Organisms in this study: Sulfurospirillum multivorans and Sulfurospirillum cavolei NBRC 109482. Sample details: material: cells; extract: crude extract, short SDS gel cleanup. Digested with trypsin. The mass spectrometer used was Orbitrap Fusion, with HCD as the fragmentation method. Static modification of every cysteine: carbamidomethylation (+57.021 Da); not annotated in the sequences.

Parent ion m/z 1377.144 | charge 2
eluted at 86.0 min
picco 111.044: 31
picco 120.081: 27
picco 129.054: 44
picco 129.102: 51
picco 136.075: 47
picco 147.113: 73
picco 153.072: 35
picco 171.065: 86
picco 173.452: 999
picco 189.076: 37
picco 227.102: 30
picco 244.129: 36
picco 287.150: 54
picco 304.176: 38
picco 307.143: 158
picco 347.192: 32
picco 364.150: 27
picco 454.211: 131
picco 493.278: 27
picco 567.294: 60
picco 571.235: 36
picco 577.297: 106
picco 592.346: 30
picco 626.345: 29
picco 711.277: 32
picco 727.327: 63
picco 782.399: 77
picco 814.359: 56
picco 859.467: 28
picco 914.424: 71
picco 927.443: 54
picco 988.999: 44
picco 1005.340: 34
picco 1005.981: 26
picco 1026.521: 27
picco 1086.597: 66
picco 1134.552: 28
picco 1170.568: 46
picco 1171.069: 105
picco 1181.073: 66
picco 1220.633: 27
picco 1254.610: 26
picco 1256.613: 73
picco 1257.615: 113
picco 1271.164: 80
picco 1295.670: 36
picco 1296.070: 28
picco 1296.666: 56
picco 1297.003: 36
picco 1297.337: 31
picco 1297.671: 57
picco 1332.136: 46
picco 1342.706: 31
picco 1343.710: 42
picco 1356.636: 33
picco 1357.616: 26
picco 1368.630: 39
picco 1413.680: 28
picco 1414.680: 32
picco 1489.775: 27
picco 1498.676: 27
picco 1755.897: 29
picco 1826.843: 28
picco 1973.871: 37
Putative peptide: FRPSFFPFTEPSAEADISCIFCK, very high, 99%
Formula: C127H181N29O36S2
Share of listed intensity explained: 26%
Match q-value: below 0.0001
Species: Sulfurospirillum multivorans
Observed mass: 2752.273 Da
Peaks accounted for:
picco 111.044: 31 = unknown
picco 120.081: 27 = F immonium
picco 129.054: 44 = unknown
picco 129.102: 51 = y1-H2O
picco 136.075: 47 = unknown
picco 147.113: 73 = y1
picco 153.072: 35 = unknown
picco 171.065: 86 = unknown
picco 173.452: 999 = unknown
picco 189.076: 37 = unknown
picco 227.102: 30 = unknown
picco 244.129: 36 = unknown
picco 287.150: 54 = b2-NH3
picco 304.176: 38 = b2
picco 307.143: 158 = y2
picco 347.192: 32 = unknown
picco 364.150: 27 = unknown
picco 454.211: 131 = y3
picco 493.278: 27 = unknown
picco 567.294: 60 = y4
picco 571.235: 36 = internal-PSAEAD
picco 577.297: 106 = unknown
picco 592.346: 30 = unknown
picco 626.345: 29 = unknown
picco 711.277: 32 = unknown
picco 727.327: 63 = y5
picco 782.399: 77 = b6
picco 814.359: 56 = y6
picco 859.467: 28 = unknown
picco 914.424: 71 = unknown
picco 927.443: 54 = y7
picco 988.999: 44 = unknown
picco 1005.340: 34 = unknown
picco 1005.981: 26 = unknown
picco 1026.521: 27 = b8
picco 1086.597: 66 = unknown
picco 1134.552: 28 = unknown
picco 1170.568: 46 = unknown
picco 1171.069: 105 = unknown
picco 1181.073: 66 = unknown
picco 1220.633: 27 = unknown
picco 1254.610: 26 = unknown
picco 1256.613: 73 = b10
picco 1257.615: 113 = unknown
picco 1271.164: 80 = unknown
picco 1295.670: 36 = unknown
picco 1296.070: 28 = unknown
picco 1296.666: 56 = unknown
picco 1297.003: 36 = unknown
picco 1297.337: 31 = unknown
picco 1297.671: 57 = unknown
picco 1332.136: 46 = unknown
picco 1342.706: 31 = unknown
picco 1343.710: 42 = unknown
picco 1356.636: 33 = unknown
picco 1357.616: 26 = unknown
picco 1368.630: 39 = parent-NH3^2
picco 1413.680: 28 = unknown
picco 1414.680: 32 = unknown
picco 1489.775: 27 = unknown
picco 1498.676: 27 = unknown
picco 1755.897: 29 = unknown
picco 1826.843: 28 = b16
picco 1973.871: 37 = unknown